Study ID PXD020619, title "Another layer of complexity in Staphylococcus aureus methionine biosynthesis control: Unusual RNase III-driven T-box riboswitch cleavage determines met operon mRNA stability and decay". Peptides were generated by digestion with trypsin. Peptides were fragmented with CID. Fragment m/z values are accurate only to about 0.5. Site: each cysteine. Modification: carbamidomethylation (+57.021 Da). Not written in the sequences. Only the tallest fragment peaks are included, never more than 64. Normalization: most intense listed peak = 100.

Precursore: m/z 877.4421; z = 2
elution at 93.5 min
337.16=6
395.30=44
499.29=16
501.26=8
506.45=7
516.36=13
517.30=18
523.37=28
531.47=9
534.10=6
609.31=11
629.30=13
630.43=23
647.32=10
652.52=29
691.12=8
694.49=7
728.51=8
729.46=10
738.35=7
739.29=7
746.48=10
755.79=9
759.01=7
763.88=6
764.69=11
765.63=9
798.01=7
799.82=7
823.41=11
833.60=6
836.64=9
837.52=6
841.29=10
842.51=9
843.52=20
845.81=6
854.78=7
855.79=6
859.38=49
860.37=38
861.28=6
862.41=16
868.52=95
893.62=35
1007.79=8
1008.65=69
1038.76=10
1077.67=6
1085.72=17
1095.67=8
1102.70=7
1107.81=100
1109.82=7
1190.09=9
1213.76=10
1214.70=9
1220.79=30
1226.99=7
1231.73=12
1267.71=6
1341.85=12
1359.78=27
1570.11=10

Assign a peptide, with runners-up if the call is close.
QSCSAIVDQLEQPIR[Label:13C(6)15N(4)]
Posterior probability: 0.99

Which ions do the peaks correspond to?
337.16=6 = n/a
395.30=44 = y3
499.29=16 = n/a
501.26=8 = n/a
506.45=7 = n/a
516.36=13 = b5-H2O
517.30=18 = b5-NH3
523.37=28 = y4
531.47=9 = n/a
534.10=6 = b5
609.31=11 = n/a
629.30=13 = b6-H2O
630.43=23 = b6-NH3
647.32=10 = b6
652.52=29 = y5
691.12=8 = n/a
694.49=7 = n/a
728.51=8 = b7-H2O
729.46=10 = b7-NH3
738.35=7 = n/a
739.29=7 = n/a
746.48=10 = b7
755.79=9 = n/a
759.01=7 = n/a
763.88=6 = n/a
764.69=11 = n/a
765.63=9 = n/a
798.01=7 = n/a
799.82=7 = n/a
823.41=11 = n/a
833.60=6 = a8
836.64=9 = n/a
837.52=6 = n/a
841.29=10 = n/a
842.51=9 = n/a
843.52=20 = b8-H2O
845.81=6 = n/a
854.78=7 = n/a
855.79=6 = n/a
859.38=49 = n/a
860.37=38 = n/a
861.28=6 = n/a
862.41=16 = n/a
868.52=95 = prec-H2O(2+)
893.62=35 = y7
1007.79=8 = n/a
1008.65=69 = y8
1038.76=10 = n/a
1077.67=6 = n/a
1085.72=17 = b10-NH3
1095.67=8 = n/a
1102.70=7 = b10
1107.81=100 = y9
1109.82=7 = n/a
1190.09=9 = n/a
1213.76=10 = b11-H2O
1214.70=9 = n/a
1220.79=30 = y10
1226.99=7 = n/a
1231.73=12 = b11
1267.71=6 = n/a
1341.85=12 = b12-H2O
1359.78=27 = b12
1570.11=10 = b14

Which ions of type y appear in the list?
y3, y4, y5, y7, y8, y9 and y10.

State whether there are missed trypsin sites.
Missed cleavages: none.

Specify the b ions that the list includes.
b5, b6, b7, b10, b11, b12 and b14.

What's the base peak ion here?
m/z 1107.81 corresponds to y9, i.e. the last 9 residues (VDQLEQPIR), charge 1+.